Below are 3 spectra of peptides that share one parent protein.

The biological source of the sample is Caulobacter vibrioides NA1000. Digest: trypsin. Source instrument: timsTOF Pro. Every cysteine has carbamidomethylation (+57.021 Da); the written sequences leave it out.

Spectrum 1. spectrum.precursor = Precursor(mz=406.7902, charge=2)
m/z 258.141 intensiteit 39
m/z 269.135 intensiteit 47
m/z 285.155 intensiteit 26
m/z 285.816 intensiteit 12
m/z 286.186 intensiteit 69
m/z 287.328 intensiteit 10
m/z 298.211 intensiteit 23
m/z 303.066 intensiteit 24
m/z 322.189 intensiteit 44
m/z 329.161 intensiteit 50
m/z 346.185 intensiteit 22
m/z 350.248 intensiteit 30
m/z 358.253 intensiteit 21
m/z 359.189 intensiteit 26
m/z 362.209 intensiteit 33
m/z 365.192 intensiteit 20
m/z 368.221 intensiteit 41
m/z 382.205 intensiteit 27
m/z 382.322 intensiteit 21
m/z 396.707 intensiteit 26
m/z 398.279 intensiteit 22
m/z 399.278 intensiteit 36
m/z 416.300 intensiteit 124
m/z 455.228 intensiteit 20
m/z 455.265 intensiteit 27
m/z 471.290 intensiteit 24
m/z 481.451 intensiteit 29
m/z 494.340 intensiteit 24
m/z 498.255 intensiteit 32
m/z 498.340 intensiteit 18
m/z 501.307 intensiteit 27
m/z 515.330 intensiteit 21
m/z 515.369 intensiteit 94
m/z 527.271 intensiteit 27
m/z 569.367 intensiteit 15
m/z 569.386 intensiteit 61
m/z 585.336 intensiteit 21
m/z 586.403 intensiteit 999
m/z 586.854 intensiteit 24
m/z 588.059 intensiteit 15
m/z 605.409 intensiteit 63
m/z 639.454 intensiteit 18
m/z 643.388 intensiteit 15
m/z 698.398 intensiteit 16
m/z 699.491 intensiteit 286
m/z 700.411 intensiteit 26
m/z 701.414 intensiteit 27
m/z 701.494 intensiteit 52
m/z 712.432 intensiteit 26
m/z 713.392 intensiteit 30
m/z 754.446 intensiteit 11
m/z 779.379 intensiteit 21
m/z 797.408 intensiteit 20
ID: LLAVIKR
P(correct): 95%
Annotation: 416.300 [y3]; 515.369 [y4]; 586.403 [y5]; 699.491 [y6]; 350.248 [y6(2+)]; 298.211 [b3]; 286.186 [y2-NH3]; 399.278 [y3-NH3]; 498.340 [y4-NH3]; 569.386 [y5-NH3]; 398.279 [precursor-NH3(2+)]

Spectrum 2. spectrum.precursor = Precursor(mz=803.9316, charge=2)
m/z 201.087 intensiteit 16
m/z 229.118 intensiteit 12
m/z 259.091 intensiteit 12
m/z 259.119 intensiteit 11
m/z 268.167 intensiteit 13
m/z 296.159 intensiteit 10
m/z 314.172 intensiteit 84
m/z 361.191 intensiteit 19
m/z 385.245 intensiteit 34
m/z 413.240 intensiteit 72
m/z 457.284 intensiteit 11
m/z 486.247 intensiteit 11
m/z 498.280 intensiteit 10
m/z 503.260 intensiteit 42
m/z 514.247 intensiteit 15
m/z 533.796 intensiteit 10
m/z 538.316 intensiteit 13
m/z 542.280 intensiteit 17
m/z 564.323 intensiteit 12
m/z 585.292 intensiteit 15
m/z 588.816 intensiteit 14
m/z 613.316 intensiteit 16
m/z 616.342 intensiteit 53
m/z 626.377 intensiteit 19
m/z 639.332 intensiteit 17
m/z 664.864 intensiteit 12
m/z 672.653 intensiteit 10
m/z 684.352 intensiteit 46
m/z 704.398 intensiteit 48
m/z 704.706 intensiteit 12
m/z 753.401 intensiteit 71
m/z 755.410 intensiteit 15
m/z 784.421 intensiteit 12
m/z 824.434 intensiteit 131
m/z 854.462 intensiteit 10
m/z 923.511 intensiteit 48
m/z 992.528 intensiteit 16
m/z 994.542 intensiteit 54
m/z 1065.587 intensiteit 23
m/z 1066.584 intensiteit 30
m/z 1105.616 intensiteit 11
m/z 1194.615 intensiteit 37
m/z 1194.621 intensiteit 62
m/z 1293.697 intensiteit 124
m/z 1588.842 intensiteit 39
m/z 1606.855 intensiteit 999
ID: EALVEAAVAHIQAER
P(correct): 99%
Annotation: 503.260 [y4]; 616.342 [y5]; 753.401 [y6]; 824.434 [y7]; 923.511 [y8]; 994.542 [y9]; 1065.587 [y10]; 1194.621 [y11]; 1293.697 [y12]; 201.087 [b2]; 314.172 [b3]; 413.240 [b4]; 542.280 [b5]; 613.316 [b6]; 684.352 [b7]; 854.462 [b9]; 588.816 [y11-H2O(2+)]; 296.159 [b3-H2O]; 385.245 [a4]; 1606.855 [precursor]

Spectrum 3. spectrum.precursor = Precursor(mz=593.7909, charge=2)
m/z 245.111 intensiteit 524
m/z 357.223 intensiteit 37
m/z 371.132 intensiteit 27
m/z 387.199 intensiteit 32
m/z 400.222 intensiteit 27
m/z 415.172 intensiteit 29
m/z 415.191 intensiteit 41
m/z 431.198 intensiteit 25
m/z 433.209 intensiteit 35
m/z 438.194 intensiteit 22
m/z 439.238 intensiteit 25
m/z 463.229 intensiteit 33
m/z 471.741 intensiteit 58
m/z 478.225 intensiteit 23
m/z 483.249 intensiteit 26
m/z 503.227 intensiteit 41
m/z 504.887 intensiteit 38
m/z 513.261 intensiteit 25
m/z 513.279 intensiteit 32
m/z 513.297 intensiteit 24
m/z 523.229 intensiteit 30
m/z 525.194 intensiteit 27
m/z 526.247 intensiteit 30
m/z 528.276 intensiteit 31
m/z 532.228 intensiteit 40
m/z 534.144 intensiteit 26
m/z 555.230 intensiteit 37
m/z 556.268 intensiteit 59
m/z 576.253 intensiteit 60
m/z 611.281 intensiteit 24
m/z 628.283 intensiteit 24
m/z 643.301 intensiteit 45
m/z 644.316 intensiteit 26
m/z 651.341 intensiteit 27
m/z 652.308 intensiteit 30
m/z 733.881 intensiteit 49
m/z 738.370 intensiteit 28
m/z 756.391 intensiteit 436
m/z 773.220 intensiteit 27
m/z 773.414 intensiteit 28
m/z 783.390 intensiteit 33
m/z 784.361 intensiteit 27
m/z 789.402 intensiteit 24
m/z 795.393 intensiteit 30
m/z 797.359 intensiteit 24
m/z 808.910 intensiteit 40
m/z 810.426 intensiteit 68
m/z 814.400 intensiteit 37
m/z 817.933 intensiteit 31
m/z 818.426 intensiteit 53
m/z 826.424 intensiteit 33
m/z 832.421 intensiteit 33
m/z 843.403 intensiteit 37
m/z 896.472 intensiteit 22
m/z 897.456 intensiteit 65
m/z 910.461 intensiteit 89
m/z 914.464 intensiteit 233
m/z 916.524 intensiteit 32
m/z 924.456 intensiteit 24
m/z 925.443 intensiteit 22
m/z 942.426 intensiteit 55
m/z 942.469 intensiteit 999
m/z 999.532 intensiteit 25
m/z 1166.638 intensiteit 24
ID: KGDVQDLWPE
P(correct): 99%
Annotation: 245.111 [y2]; 431.198 [y3]; 400.222 [b4]; 528.276 [b5]; 643.301 [b6]; 756.391 [b7]; 942.469 [b8]; 471.741 [b8(2+)]; 738.370 [b7-H2O]; 924.456 [b8-H2O]; 925.443 [b8-NH3]; 463.229 [b8-NH3(2+)]

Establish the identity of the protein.
AcrR-family transcriptional regulator (CCNA_03453, A0A0H3CD48).

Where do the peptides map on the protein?
EALVEAAVAHIQAER (60-74), LLAVIKR (186-192), KGDVQDLWPE (200-209).

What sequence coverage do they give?
Covered residues: 32/209 (15%).